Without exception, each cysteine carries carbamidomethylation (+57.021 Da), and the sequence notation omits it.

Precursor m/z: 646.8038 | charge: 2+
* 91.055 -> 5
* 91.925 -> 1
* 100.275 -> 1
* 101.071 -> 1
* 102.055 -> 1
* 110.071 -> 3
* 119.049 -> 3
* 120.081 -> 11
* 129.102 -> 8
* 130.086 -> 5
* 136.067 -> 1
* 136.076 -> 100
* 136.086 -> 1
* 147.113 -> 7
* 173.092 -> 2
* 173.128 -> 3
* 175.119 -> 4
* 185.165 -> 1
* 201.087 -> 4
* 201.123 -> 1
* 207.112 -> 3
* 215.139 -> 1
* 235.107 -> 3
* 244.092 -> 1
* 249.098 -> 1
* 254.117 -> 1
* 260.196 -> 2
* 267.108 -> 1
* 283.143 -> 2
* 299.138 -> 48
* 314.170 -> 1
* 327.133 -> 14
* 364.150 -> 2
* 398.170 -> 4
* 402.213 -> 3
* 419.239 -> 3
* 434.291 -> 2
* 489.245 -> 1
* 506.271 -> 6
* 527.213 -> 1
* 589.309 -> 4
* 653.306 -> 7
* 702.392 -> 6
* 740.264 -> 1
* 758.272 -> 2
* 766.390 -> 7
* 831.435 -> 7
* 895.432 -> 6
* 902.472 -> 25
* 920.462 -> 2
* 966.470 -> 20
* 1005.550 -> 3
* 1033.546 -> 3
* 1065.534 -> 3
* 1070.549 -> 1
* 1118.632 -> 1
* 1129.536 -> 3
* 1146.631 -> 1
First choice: YYAEIM(+15.99)SPFR
Certainty: secure, 99%
Other possibilities: none close
Mods: oxidation on M6; Calculated monoisotopic mass: 1291.5907 Da; Precursor mass error: +1.8 ppm; Cleavages seen: 8 of 9; Source protein: Nitric oxide reductase (Type A flavoprotein FprA) (FMNprotein fprA) (Flavoprotein A) (COPRO5265_0164, B5Y6Y8); Taxon: Coprothermobacter proteolyticus; Observed mass: 1291.593 Da
Peak identities: 102.06 -> Imm-E, 120.08 -> Imm-F, 136.08 -> Imm-Y, 173.09 -> int AE-CO, 175.12 -> y1, 201.09 -> int AE, 207.11 -> int YA-CO, 235.11 -> int YA, 299.14 -> a2, 314.17 -> int AEI, 327.13 -> b2, 364.15 -> int YAE, 398.17 -> b3, 402.21 -> y3-NH3, 419.24 -> y3, 489.25 -> y4-NH3, 506.27 -> y4, 527.21 -> b4, 589.31 -> y5-CH4SO, 653.31 -> y5, 702.39 -> y6-CH4SO, 766.39 -> y6, 831.44 -> y7-CH4SO, 895.43 -> y7, 902.47 -> y8-CH4SO, 966.47 -> y8, 1065.53 -> y9-CH4SO, 1129.54 -> y9

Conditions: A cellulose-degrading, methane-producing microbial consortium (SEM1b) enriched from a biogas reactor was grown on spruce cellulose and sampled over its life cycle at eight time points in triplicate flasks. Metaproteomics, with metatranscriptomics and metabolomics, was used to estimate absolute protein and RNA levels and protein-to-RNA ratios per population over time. The sample: organism: SEM1b microbial consortium (Ruminiclostridium thermocellum, Coprothermobacter proteolyticus, Methanothermobacter thermautotrophicus and others); material: cells from culture; medium: spruce cellulose medium; time: 13 h. Proteolysis was carried out with trypsin. Instrument and fragmentation method: Q Exactive, HCD.